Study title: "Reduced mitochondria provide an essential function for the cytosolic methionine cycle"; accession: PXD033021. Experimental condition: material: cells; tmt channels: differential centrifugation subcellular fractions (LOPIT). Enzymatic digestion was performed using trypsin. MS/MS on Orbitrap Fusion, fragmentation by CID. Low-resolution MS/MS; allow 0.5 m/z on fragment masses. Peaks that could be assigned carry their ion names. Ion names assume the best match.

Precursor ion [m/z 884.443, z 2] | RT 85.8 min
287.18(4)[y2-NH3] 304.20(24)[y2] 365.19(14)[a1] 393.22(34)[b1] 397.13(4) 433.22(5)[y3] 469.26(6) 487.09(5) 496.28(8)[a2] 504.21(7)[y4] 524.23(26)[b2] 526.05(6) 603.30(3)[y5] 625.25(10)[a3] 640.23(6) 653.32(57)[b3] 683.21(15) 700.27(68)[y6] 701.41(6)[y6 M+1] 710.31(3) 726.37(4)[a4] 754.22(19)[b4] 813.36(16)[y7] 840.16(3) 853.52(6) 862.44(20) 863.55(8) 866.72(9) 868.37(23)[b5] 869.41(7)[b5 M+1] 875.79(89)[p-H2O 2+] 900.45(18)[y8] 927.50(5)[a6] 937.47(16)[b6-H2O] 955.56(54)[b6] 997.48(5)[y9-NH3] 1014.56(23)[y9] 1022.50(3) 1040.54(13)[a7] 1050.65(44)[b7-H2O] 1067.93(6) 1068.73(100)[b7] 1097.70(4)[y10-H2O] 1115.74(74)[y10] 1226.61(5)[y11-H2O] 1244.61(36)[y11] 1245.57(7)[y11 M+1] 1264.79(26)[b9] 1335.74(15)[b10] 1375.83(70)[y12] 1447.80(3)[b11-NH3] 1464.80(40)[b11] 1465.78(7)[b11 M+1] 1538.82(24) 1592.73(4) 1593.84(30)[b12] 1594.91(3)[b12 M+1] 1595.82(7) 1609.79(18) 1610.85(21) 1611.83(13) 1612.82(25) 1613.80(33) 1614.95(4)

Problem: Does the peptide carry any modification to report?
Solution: Yes, modified as follows: a TMT 6/10/11-plex tag on the N-terminus.

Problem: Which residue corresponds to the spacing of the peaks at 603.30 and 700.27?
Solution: It works out to 96.97, which fits proline (P) (residue mass 97.05).

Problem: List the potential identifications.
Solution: (tmt)-YMETNSLPVAEER
Estimated confidence: very high, 99%

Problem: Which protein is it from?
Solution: Cytosolic iron-sulfur protein assembly protein CIAO1 homolog (PAPYR_1294, A0ABQ8USK4), residues 536 to 548.

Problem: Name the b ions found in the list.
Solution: b1, b2, b3, b4, b5, b6, b7, b9, b10, b11 and b12.

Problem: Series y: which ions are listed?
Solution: y2, y3, y4, y5, y6, y7, y8, y9, y10, y11 and y12.

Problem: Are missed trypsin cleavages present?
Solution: The peptide contains none.